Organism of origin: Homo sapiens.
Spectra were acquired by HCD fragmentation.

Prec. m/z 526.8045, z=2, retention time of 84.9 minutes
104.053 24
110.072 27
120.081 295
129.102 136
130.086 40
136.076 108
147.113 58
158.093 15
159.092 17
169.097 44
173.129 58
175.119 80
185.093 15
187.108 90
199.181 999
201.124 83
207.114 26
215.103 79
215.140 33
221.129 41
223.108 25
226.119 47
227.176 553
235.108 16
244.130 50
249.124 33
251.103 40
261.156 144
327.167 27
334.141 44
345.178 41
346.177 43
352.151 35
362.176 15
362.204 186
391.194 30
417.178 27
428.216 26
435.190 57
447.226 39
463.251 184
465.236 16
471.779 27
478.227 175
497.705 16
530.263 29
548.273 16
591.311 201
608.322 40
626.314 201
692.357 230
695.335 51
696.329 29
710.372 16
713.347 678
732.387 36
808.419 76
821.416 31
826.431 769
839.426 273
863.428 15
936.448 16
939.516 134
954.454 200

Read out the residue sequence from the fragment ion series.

Precursor (2+) at m/z 526.8045: neutral mass 1051.594 Da.

y ions in order from the C-terminus, measured from water plus a proton (19.018):
y1 147.113: +128.095 = K
y2 261.156: +114.043 = N
y3 362.204: +101.048 = T
y4 463.251: +101.047 = T
y5 626.314: +163.063 = Y
y6 713.347: +87.033 = S
y7 826.431: +113.084 = L/I
y8 939.516: +113.085 = L/I
Spacing between the final y ion and MH+: 113.09 = L/I

The matched peptide is LLISYTTNK, calculated mass 1051.591 Da. The masses do not tell L from I, so that choice is not read from the ladders.

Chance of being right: 99%
Peak labels:
m/z 199.181: a2
m/z 826.431: y7
m/z 713.347: y6
m/z 227.176: b2
m/z 626.314: y5
m/z 362.204: y3
m/z 463.251: y4
m/z 261.156: y2
m/z 129.102: y1-H2O
m/z 939.516: y8
m/z 136.076: immonium Y
m/z 201.124: int IS
m/z 808.419: y7-H2O
m/z 173.129: int IS-CO
m/z 147.113: y1
m/z 695.335: y6-H2O
m/z 244.130: y2-NH3
m/z 334.141: int SYT-H2O
m/z 345.178: y3-NH3
m/z 251.103: int SY
m/z 130.086: y1-NH3
m/z 352.151: int SYT
m/z 223.108: int SY-CO
m/z 465.236: int ISYT